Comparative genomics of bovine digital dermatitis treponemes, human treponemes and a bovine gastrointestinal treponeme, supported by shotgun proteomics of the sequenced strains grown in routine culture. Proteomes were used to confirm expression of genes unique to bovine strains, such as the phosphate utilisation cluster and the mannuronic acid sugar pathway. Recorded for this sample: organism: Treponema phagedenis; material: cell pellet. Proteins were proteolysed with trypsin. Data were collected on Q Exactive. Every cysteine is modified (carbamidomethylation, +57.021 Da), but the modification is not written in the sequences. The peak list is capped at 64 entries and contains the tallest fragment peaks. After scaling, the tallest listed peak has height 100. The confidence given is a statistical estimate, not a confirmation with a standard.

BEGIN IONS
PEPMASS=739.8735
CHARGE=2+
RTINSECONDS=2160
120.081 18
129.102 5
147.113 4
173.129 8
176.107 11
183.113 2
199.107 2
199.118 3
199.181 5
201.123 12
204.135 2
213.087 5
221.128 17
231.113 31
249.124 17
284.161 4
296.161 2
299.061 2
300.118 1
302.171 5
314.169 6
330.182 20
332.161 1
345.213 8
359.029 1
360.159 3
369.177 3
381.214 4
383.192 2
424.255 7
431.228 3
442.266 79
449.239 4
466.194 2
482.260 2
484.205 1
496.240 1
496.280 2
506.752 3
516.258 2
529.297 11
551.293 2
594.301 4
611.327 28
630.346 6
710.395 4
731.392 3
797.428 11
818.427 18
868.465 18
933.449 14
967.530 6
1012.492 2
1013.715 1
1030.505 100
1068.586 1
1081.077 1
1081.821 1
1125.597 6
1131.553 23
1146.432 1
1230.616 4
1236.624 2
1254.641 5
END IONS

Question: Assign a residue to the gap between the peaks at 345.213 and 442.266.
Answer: Difference 97.053, in line with proline (P) (residue mass 97.053).

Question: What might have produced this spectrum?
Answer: FTVTPN[Deamidated]STTSPPTK - 0.99

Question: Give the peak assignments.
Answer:
120.081  imm. F
129.102  y_1-H2O
147.113  y_1
173.129  internal-TV-CO
183.113  internal-TV-H2O
199.107  internal-TP
201.123  internal-TV
213.087  internal-PN[Deamidated]
221.128  a_2
231.113  b_2-H2O
249.124  b_2
284.161  internal-TVT-H2O
296.161  internal-PPT
300.118  internal-PN[Deamidated]S
302.171  internal-TVT
330.182  b_3-H2O
345.213  y_3
383.192  internal-TSPP
424.255  y_4-H2O
431.228  b_4-H2O
442.266  y_4
449.239  b_4
506.752  y_10-H2O++
529.297  y_5
630.346  y_6
731.392  y_7
818.427  y_8
933.449  y_9
1012.492  y_10-H2O
1030.505  y_10
1131.553  y_11
1230.616  y_12

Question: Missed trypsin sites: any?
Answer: No.